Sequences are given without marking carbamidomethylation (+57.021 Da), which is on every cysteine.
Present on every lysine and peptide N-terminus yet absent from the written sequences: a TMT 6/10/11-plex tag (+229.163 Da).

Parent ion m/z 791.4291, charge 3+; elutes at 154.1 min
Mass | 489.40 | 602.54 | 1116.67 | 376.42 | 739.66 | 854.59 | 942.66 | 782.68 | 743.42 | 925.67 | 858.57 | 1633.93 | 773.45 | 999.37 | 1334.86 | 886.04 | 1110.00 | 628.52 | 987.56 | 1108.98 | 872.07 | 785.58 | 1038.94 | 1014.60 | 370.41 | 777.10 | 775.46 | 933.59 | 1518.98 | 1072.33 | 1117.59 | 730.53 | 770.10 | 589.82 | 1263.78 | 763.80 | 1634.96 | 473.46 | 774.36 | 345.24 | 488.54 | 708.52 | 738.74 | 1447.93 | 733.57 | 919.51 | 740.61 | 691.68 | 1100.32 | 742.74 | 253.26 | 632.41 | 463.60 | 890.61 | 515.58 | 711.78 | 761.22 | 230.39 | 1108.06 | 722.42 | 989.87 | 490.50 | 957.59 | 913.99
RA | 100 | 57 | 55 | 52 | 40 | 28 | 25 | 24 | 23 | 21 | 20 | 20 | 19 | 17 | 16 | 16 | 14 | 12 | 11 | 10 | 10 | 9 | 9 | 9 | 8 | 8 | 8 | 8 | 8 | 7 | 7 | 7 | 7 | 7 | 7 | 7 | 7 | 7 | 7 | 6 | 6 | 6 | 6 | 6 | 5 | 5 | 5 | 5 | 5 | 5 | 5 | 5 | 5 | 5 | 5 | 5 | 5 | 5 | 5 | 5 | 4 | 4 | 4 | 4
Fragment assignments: y1 +K (376.42), y2 +I (489.40), y3 +L (602.54), y4 +H (739.66), y4++ (370.41), y5 +N[Deamidated] (854.59), y6 +A (925.67), y6++ (463.60), y7 +L (1038.94), y8 +A (1110.00), y16++ (1014.60), b1 +D (345.24), b4 +GLL (628.52), b5 +D (743.42), b6 +D (858.57), b7 +E (987.56), b8 +E (1116.67), b9 +F (1263.78), b9++ (632.41), b10 +A (1334.86), b11 +L (1447.93), b12 +A (1518.98), b13 +N[Deamidated] (1633.93), b14++ +H (886.04), b15++ +L (942.66), b16++ +I (999.37), b15-H2O++ (933.59), parent-H2O+++ (785.58), y2 13C (490.50), y4 13C (740.61), b8 13C (1117.59), b13 13C (1634.96)
Peptide: DGLLDDEEFALAN[Deamidated]HLIK - 0.99
Mods: deamidation on N13; Error: -0.9 ppm; Matched intensity: 74%; Backbone bonds with an ion: 14 of 16; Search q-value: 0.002; Taxon: Mus musculus; Observed mass: 2371.265 Da; Order not shown by the fragments: G2-L4

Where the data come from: This sample is of Mus musculus origin. The sample: strain: Diversity Outbred; material: heart; mixed in run: 10 mice of ages 6, 12 and 18 months, both sexes. Protease: trypsin. Acquisition details: instrument Orbitrap Fusion, fragmentation CID. Expect fragment mass errors of up to 0.5 m/z.